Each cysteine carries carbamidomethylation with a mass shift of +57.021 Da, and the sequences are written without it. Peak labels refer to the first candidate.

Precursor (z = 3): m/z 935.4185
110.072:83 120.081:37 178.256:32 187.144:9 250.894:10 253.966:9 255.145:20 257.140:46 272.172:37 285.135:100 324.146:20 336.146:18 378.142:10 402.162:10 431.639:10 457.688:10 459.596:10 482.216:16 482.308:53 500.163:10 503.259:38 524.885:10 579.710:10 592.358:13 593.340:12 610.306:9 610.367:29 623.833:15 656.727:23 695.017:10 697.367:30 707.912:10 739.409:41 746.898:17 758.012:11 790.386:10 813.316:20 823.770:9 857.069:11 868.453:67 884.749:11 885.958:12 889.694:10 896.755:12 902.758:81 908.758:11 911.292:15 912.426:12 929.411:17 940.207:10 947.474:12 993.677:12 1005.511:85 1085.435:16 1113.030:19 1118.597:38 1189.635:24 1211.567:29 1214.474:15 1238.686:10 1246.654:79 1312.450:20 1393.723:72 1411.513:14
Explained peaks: 272.172: y2 +PR, 482.308: y4 +PL, 610.367: y5 +Q, 739.409: y6 +E, 868.453: y7 +E, 1005.511: y8 +H, 503.259: y8++, 1118.597: y9 +L, 1189.635: y10 +A, 1246.654: y11 +G, 623.833: y11++, 1393.723: y12 +F, 697.367: y12++, 746.898: y13++ +V, 947.474: y17++, 1113.030: y20++ +SED, 285.135: b2 +HF, 911.292: b7, 1312.450: b11, 656.727: b11++, 1411.513: b12 +V, 255.145: y2-NH3, 593.340: y5-NH3, 1211.567: y22-H3PO4++, 482.216: b4-H3PO4, 813.316: b7-H3PO4, 457.688: b8-H3PO4++, 1085.435: b10-H3PO4, 1214.474: b11-H3PO4, 257.140: a2, 902.758: parent-H3PO4+++, 929.411: parent-H2O+++, 402.162: int TGNE, 110.072: imm(H), 120.081: imm(F)
Ranking:
* HFS[Phospho]QSEDTGNEVFGALHEEQPLPR (likely, 80%)
* HFSQS[Phospho]EDTGNEVFGALHEEQPLPR (long shot, 20%)
Protein: Ral GTPase-activating protein subunit alpha-1 (Ralgapa1, Q6GYP7)

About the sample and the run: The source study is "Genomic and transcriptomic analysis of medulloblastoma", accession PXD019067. This sample is of Mus musculus origin. Sample details: material: cerebellar neural progenitor cells (primary culture); extract: phosphopeptides. Cleaved with trypsin. These spectra were measured on LTQ Orbitrap Elite.